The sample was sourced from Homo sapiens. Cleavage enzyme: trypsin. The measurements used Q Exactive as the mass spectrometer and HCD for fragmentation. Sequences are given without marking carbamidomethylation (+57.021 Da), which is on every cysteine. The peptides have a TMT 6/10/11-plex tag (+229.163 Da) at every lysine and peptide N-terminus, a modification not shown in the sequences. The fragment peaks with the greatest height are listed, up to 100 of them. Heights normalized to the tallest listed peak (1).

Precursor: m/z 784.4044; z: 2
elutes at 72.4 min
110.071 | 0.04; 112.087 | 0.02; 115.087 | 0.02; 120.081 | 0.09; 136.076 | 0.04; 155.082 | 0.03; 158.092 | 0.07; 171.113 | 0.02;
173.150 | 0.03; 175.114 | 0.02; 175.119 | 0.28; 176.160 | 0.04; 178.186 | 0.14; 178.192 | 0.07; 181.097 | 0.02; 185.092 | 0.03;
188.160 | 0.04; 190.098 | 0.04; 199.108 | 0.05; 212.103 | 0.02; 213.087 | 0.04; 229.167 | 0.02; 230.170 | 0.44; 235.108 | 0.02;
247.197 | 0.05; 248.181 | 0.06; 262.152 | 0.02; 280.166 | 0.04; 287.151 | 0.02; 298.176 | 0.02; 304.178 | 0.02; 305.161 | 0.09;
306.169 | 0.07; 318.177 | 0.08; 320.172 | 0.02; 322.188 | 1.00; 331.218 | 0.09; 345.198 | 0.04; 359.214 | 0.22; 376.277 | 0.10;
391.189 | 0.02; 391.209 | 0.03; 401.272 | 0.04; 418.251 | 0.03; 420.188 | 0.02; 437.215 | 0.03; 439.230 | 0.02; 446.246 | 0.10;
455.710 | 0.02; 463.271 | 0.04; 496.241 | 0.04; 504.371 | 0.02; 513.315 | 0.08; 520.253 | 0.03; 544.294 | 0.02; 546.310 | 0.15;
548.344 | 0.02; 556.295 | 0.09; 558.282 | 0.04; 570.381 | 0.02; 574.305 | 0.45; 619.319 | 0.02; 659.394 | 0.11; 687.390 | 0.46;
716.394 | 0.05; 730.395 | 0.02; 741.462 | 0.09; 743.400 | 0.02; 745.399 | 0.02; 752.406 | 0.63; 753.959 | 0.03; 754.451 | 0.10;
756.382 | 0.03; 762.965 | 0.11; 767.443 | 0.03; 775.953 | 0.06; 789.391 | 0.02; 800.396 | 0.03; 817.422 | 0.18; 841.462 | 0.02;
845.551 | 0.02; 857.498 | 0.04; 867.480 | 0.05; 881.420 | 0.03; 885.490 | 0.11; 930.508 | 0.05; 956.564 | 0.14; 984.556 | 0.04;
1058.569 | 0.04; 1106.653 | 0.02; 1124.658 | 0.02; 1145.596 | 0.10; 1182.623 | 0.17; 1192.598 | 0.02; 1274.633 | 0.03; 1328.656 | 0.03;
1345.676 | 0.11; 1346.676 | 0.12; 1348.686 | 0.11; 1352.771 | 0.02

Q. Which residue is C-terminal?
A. Arginine, symbol R.

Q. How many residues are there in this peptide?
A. A total of 11 residues.

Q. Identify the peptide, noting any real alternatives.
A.
1. ESQLPTVM[Oxidation]DFR, very strong, 99%

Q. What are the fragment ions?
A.
112.087: immonium R-NH3
120.081: immonium F
158.092: y1-NH3
171.113: internal-PT-CO
175.119: y1
181.097: internal-PT-H2O
199.108: internal-PT
230.170: whole tag
280.166: internal-PTV-H2O
298.176: internal-PTV
304.178: y2-H2O
305.161: y2-NH3
322.188: y2
331.218: a1
359.214: b1
418.251: a2
420.188: y3-NH3
437.215: y3
446.246: b2
520.253: y4-CH4SO
546.310: a3
556.295: b3-H2O
574.305: b3
619.319: y5-CH4SO
659.394: a4
687.390: b4
752.406: precursor-CH4SO^2
817.422: y7-CH4SO
857.498: a6
867.480: b6-H2O
881.420: y7
885.490: b6
930.508: y8-CH4SO
956.564: a7
984.556: b7
1058.569: y9-CH4SO
1145.596: y10-CH4SO
1182.623: b9-CH4SO

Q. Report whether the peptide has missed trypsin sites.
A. Zero.

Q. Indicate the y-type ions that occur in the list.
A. y1, y2, y3 and y7.

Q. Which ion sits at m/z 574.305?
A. The peak at m/z 574.305 is assigned to b3, which represents the first 3 residues (ESQ), charge 1+.